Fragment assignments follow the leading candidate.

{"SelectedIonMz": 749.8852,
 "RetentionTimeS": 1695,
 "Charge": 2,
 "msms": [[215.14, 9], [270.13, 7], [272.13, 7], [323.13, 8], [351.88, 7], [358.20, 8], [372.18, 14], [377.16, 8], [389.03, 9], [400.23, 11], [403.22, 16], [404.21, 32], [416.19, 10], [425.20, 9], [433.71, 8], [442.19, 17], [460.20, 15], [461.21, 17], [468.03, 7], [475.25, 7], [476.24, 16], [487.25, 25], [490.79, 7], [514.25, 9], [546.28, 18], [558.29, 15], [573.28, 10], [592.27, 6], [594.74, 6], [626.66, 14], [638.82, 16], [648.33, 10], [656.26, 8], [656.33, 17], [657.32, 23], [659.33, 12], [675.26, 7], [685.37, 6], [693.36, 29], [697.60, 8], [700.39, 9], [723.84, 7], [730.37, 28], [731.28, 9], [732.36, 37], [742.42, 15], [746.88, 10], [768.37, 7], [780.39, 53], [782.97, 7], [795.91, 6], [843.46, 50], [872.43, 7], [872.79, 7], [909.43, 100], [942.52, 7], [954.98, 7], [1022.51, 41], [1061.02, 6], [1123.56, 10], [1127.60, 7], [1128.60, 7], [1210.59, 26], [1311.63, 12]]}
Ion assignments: 487.25 is y4; 558.29 is y5; 659.33 is y6; 730.37 is y7; 843.46 is y8; 942.52 is y9; 1127.60 is y11; 685.37 is y13^2+; 372.18 is b3; 656.33 is b6; 425.20 is b4-H2O; 215.14 is a2; 1128.60 is y11 13C
Match: ELEANVLATAPDQK
Chance of being right: 0.90
Alternative assignments: none in contention
Bond coverage: 8 of 13; Order taken from the database: L2-E3, A4-N5, P11-K14
Another precursor seems to contribute: STTSTIESFAAQEK [z=2] - 377.16 is b4; 404.21 is y3; 475.25 is y4; 780.39 is y7; 909.43 is y8; 1022.51 is y9; 1123.56 is y10; 1210.59 is y11

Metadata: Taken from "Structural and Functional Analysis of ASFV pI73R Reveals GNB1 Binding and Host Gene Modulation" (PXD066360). Organism: Sus scrofa domesticus. Protease: trypsin. Spectra were acquired on timsTOF Pro.